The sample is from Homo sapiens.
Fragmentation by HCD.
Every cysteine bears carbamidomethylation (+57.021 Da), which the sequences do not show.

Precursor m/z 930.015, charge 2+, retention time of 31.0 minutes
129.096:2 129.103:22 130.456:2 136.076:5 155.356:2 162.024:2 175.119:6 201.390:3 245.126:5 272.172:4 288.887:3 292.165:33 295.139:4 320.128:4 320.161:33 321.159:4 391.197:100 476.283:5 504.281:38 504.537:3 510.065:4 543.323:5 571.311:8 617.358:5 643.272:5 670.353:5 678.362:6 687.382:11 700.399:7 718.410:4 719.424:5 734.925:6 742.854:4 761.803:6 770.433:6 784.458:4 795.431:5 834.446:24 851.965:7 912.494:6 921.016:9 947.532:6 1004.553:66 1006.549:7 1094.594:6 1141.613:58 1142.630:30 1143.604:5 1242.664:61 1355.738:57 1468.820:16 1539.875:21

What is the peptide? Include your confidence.
  (+43.01)-TFVLITHGLVGVGFVEQ [0.90]

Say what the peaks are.
b3 = 391.20 | y10 = 1004.55 | y12 = 1242.66 | y11 = 1141.61 | y13 = 1355.74 | b4 = 504.28 | y8 = 834.45 | y14 = 1468.82 | p-H2O²⁺ = 921.02 | y11²⁺ = 571.31 | b6-H2O = 700.40 | y9 = 947.53 | b8 = 912.49 | y13²⁺ = 678.36 | y14²⁺ = 734.93 | b5 = 617.36 | b6 = 718.41 | y15²⁺ = 784.46

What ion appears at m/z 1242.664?
Assignment for m/z 1242.664: y12, i.e. the last 12 residues (THGLVGVGFVEQ), charge 1+.

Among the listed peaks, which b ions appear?
b3, b4, b5, b6 and b8.

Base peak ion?
The ion b3 gives the peak at m/z 391.197; it corresponds to the first 3 residues (TFV), charge 1+.

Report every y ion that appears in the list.
y8, y9, y10, y11, y12, y13, y14 and y15.